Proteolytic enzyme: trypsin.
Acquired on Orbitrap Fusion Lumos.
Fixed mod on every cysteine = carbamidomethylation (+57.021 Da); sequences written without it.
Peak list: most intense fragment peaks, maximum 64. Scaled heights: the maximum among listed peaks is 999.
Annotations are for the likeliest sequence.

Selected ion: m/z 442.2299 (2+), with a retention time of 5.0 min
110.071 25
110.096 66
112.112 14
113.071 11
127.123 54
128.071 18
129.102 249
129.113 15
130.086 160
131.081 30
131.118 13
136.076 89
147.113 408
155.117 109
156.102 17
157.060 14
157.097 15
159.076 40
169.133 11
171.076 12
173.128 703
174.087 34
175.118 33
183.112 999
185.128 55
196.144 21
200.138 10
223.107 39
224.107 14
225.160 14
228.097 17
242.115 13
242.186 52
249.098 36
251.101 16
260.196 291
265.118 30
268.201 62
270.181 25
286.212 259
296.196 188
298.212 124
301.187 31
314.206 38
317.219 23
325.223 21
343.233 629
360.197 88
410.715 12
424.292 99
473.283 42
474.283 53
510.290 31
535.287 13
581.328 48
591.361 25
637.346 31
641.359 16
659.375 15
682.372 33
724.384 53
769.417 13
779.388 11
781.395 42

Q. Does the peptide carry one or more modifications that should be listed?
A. No, there is none to report.

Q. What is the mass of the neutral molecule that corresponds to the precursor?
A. Mass (neutral) 882.445 Da, computed as (m/z − 1.00728) × 2.

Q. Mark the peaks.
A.
- y1-H2O, 129.10
- y1-NH3, 130.09
- imm Y, 136.08
- y1, 147.11
- a2, 174.09
- y2-H2O, 242.19
- y2, 260.20
- y4, 510.29
- y5, 581.33
- y6, 682.37
- y7, 769.42

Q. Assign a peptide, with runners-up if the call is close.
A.
1) NSTASYLK | high, 99%

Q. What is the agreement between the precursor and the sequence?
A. The error is +0.6 ppm, given a calculated m/z of 442.2296.

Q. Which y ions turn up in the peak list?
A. y1, y2, y4, y5, y6 and y7.

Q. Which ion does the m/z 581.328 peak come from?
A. m/z 581.328 = y5; the last 5 residues (ASYLK), charge 1+.